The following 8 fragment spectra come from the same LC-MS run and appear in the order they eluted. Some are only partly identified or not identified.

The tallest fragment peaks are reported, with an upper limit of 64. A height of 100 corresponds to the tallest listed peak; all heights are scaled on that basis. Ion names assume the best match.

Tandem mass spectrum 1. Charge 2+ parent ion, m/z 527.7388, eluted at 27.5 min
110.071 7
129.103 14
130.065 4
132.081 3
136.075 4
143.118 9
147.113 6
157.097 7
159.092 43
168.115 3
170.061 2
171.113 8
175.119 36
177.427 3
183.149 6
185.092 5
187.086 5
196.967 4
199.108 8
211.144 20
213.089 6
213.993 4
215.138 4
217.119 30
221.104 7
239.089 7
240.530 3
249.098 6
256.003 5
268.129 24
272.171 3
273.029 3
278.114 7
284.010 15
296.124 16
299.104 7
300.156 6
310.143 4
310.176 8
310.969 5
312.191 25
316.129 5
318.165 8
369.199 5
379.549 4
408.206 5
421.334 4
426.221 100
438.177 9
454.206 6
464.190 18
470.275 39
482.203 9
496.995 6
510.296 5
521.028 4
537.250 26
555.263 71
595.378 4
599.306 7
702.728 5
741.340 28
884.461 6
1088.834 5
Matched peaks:
175.119 y1 +R
369.199 y3 +GH
426.221 y4 +G
555.263 y5 +E
741.340 y6 +W
213.089 b2 +[-17.0265]-QT
537.250 y5-H2O
296.124 b3-H2O
482.203 b4-H2O
185.092 a2
316.129 int(WE)
110.071 H immonium
159.092 W immonium
Candidate peptides:
- [-17.0265]-QTTWEGGHR [99%]
Intensity explained: 46%

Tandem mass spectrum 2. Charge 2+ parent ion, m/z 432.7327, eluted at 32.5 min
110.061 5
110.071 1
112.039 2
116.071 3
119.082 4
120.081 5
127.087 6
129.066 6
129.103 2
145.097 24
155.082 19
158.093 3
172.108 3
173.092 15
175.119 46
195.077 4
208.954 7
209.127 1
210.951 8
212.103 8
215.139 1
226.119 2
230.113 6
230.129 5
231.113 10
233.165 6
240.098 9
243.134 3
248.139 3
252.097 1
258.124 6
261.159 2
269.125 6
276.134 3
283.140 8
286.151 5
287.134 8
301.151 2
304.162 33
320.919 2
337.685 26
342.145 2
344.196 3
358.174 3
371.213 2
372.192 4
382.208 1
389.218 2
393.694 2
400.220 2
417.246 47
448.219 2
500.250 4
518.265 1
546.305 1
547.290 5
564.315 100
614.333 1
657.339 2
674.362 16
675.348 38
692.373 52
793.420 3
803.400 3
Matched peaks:
175.119 y1 +R
304.162 y2 +Q[+0.9840]
417.246 y3 +I
564.315 y4 +F
692.373 y5 +Q
793.420 y6 +T
173.092 b2 +AT
301.151 b3 +Q
448.219 b4 +F
158.093 y1-NH3
286.151 y2-H2O
287.134 y2-NH3
400.220 y3-NH3
546.305 y4-H2O
547.290 y4-NH3
675.348 y5-NH3
155.082 b2-H2O
283.140 b3-H2O
145.097 a2
212.103 int(TQ-H2O)
215.139 int(IQ[+0.9840]-CO)
230.113 int(TQ)
233.165 int(FI-CO)
243.134 int(IQ[+0.9840])
248.139 int(QF-CO)
261.159 int(FI)
276.134 int(QF)
389.218 int(QFI)
518.265 int(QFIQ[+0.9840])
120.081 F immonium
Candidate peptides:
- ATQFIQ[+0.9840]R [99%]
Intensity explained: 74%

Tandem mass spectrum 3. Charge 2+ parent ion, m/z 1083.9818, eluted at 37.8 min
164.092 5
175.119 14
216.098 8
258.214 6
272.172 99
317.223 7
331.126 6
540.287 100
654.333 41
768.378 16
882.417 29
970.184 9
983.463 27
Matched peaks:
175.119 y1 +R
272.172 y2 +P
540.287 y5 +PGN
654.333 y6 +N
768.378 y7 +N
882.417 y8 +N
983.463 y9 +T
216.098 int(SQ)
331.126 int(SQD)
Candidate peptides:
- LNSQDSYNNFTNNNPGNPR via the M+1 peak [70%]
- LN[+0.9840]SQDSYNNFTNNNPGNPR [5%]
- LNSQDSYN[+0.9840]NFTNNNPGNPR [5%]
- something else [20%]

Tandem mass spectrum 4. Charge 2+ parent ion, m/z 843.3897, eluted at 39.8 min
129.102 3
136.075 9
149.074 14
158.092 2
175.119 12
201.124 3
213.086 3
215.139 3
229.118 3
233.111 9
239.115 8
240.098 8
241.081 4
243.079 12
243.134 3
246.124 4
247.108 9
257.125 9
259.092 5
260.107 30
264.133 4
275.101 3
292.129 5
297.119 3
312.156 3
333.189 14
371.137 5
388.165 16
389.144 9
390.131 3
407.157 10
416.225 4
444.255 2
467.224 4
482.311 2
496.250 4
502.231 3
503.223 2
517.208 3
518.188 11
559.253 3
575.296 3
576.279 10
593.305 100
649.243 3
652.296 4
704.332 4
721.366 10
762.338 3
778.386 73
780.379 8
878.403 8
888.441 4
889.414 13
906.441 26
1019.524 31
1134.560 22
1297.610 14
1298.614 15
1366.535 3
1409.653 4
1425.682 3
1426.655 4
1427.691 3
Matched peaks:
175.119 y1 +R
333.189 y3 +GT
496.250 y4 +Y
593.305 y5 +P
721.366 y6 +Q
778.386 y7 +G
906.441 y8 +Q
1019.524 y9 +L
1134.560 y10 +D
1297.610 y11 +Y
1425.682 y12 +Q
260.107 b2 +MQ
388.165 b3 +Q
158.092 y1-NH3
575.296 y5-H2O
576.279 y5-NH3
704.332 y6-NH3
888.441 y8-H2O
889.414 y8-NH3
243.079 b2-NH3
371.137 b3-NH3
201.124 int(DL-CO)
229.118 int(DL)
257.125 int(QQ)
264.133 int(QY-CO)
292.129 int(QY)
407.157 int(QYD)
136.075 Y immonium
1298.614 y11 iso1
Candidate peptides:
- MQQYDLQGQPYGTR via the M+1 peak [90%]
Intensity explained: 74%

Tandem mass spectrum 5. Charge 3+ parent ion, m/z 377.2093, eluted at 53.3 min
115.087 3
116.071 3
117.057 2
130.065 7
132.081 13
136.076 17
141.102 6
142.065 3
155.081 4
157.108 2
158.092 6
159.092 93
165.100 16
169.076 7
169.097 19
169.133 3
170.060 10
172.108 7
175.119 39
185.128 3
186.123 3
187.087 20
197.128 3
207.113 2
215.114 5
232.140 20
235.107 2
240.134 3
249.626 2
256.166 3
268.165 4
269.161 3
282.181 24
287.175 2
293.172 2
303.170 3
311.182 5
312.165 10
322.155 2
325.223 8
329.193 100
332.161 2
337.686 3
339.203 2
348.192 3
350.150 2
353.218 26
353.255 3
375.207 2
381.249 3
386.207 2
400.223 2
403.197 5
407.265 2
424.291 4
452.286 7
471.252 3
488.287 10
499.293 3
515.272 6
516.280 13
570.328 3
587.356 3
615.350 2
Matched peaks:
175.119 y1 +R
232.140 y2 +G
329.193 y3 +P
165.100 y3++
515.272 y4 +W
197.128 b2 +VP
268.165 b3 +A
381.249 b4 +L
452.286 b5 +A
615.350 b6 +Y
157.108 y1-H2O
158.092 y1-NH3
215.114 y2-NH3
311.182 y3-H2O
312.165 y3-NH3
249.626 y4-NH3++
169.133 a2
353.255 a4
424.291 a5
587.356 a6
141.102 int(PA-CO)
155.081 int(PG)
169.097 int(PA)
185.128 int(AL)
207.113 int(AY-CO)
235.107 int(AY)
256.166 int(ALA)
282.181 int(PAL)
322.155 int(YW-CO)
348.192 int(LAY)
350.150 int(YW)
353.218 int(PALA)
516.280 int(PALAY)
136.076 Y immonium
159.092 W immonium
Candidate peptides:
- VPALAYWPGR [99%]
Intensity explained: 77%

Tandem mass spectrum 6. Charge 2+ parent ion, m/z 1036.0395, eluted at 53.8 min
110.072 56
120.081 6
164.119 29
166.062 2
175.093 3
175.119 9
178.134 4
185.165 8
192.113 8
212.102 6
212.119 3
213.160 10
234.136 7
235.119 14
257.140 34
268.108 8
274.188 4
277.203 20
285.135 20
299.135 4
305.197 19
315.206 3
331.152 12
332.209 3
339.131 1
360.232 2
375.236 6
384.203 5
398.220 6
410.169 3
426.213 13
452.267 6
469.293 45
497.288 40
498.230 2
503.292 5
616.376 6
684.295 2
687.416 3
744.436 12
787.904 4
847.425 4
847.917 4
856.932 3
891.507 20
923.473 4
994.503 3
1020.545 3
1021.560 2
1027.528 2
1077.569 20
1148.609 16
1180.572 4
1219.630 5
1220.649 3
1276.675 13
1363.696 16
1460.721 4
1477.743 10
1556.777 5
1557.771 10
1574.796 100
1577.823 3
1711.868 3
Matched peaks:
175.119 y1 +R
274.188 y2 +V
375.236 y3 +T
503.292 y4 +Q
616.376 y5 +L
687.416 y6 +A
744.436 y7 +G
891.507 y8 +F
1020.545 y9 +E
1077.569 y10 +G
1148.609 y11 +A
1219.630 y12 +A
1276.675 y13 +G
1363.696 y14 +S
1477.743 y15 +N
1574.796 y16 +P
787.904 y16++
1711.868 y17 +H
213.160 b2 +VL
360.232 b3 +F
497.288 b4 +H
923.473 b9
994.503 b10 +A
1180.572 b12 +GE
1460.721 y15-NH3
1556.777 y16-H2O
1557.771 y16-NH3
847.425 y17-H2O++
847.917 y17-NH3++
185.165 a2
469.293 a4
1027.528 prec-NH3++
212.102 int(PN)
235.119 int(HP)
257.140 int(FH-CO)
285.135 int(FH)
299.135 int(PNS)
398.220 int(LFH)
498.230 int(PNSGAA)
110.072 H immonium
120.081 F immonium
Candidate peptides:
- VLFHPNSGAAGEFGALQTVR [99%]
Intensity explained: 77%

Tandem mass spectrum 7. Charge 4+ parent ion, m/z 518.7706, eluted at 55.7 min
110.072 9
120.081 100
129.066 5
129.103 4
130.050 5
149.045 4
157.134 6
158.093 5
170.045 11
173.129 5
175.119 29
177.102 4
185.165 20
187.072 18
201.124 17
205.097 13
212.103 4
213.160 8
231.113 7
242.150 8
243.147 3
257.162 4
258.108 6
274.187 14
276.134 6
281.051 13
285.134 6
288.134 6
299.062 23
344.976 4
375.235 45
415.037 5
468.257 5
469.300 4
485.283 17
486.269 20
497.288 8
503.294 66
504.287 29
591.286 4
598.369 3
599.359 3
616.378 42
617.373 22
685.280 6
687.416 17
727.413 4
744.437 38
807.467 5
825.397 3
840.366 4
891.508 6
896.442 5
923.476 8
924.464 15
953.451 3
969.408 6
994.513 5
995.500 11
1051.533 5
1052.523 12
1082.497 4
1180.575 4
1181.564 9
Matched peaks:
175.119 y1 +R
274.187 y2 +V
375.235 y3 +T
503.294 y4 +Q
616.378 y5 +L
687.416 y6 +A
744.437 y7 +G
891.508 y8 +F
213.160 b2 +VL
497.288 b4 +FH
924.464 b9
995.500 b10 +A
1052.523 b11 +G
1181.564 b12 +E
591.286 b12++
158.093 y1-NH3
257.162 y2-NH3
485.283 y4-H2O
486.269 y4-NH3
243.147 y4-H2O++
598.369 y5-H2O
727.413 y7-NH3
185.165 a2
129.066 int(GA)
173.129 int(TV-CO)
177.102 int(FG-CO)
187.072 int(GE)
201.124 int(TV)
205.097 int(FG)
242.150 int(LQ)
258.108 int(AGE)
276.134 int(FGA)
285.134 int(FH)
110.072 H immonium
120.081 F immonium
Candidate peptides:
- VLFHPN[+0.9840]SGAAGEFGALQTVR [95%]
Intensity explained: 74%

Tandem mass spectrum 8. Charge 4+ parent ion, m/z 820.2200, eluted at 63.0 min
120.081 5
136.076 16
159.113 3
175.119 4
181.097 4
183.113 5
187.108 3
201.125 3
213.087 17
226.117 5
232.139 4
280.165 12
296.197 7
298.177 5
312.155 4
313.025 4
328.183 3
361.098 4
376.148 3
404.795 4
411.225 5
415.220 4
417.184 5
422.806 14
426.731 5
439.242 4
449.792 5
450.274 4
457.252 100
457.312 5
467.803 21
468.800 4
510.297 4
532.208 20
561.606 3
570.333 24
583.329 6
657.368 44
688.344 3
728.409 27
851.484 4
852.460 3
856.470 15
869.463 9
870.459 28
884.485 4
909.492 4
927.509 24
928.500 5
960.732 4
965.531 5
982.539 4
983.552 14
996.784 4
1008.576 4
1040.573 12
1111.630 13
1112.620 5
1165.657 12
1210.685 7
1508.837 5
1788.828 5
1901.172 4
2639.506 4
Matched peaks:
175.119 y1 +R
232.139 y2 +G
457.252 y4 +PQ
570.333 y5 +L
657.368 y6 +S
728.409 y7 +A
856.470 y8 +Q
927.509 y9 +A
1040.573 y10 +L
1111.630 y11 +A
1210.685 y12 +V
296.197 b3 +VPV
411.225 b4 +N[+0.9840]
510.297 b5 +V
870.459 b9
983.552 b10 +L
439.242 y4-H2O
909.492 y9-H2O
852.460 b9-H2O
965.531 b10-H2O
1165.657 b12-H2O
159.113 int(SV-CO)
183.113 int(VT-H2O)
187.108 int(SV)
201.125 int(VT)
226.117 int(PQ)
280.165 int(PTV-H2O)
298.177 int(PTV)
312.155 int(PVN[+0.9840])
415.220 int(VN[+0.9840]VT)
120.081 F immonium
Candidate peptides:
- VPVN[+0.9840]VTSTALLSVLDIFPTVVALAQASLPQGR [99%]
Intensity explained: 66%

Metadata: Origin (species): Homo sapiens. Proteolytic enzyme: trypsin. The fragments were produced by HCD.